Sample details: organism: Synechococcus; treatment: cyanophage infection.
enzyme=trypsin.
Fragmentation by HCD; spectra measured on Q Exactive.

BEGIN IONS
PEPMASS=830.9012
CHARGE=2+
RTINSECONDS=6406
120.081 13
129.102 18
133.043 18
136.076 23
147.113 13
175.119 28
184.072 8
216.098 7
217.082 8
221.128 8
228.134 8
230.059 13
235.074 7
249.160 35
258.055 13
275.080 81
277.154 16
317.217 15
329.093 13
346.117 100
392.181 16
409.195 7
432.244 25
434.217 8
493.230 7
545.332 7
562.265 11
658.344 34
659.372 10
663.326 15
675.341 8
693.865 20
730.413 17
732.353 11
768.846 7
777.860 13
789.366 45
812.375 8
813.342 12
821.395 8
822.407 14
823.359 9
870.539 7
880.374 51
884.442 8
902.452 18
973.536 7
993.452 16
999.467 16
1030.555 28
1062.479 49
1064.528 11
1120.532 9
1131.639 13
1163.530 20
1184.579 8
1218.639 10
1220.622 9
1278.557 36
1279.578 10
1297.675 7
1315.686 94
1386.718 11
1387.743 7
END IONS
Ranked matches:
1. C(cam)NAPSTGGSVANIN(deam)GIK (secure, 99%)
PTMs: carbamidomethylation on C1 and deamidation on N14 | Formula: C67H113N21O26S | Precursor mass error: -0.5 ppm | Matched intensity: 46% | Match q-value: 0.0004 | Order not shown by the fragments: C1-N2, S5-T6, G8-V10, G15-I16
Ion assignments:
129.10 y(1)-H2O
133.04 a(1)
147.11 y(1)
216.10 int TGG
228.13 int NI
258.06 b(2)-NH3
275.08 b(2)
317.22 y(3)
329.09 b(3)-NH3
346.12 b(3)
432.24 y(4)
545.33 y(5)
658.34 y(14)++
659.37 y(6)
693.87 y(15)++
730.41 y(7)
973.54 y(10)
1030.56 y(11)
1218.64 y(13)
1297.68 y(14)-H2O
1315.69 y(14)
1386.72 y(15)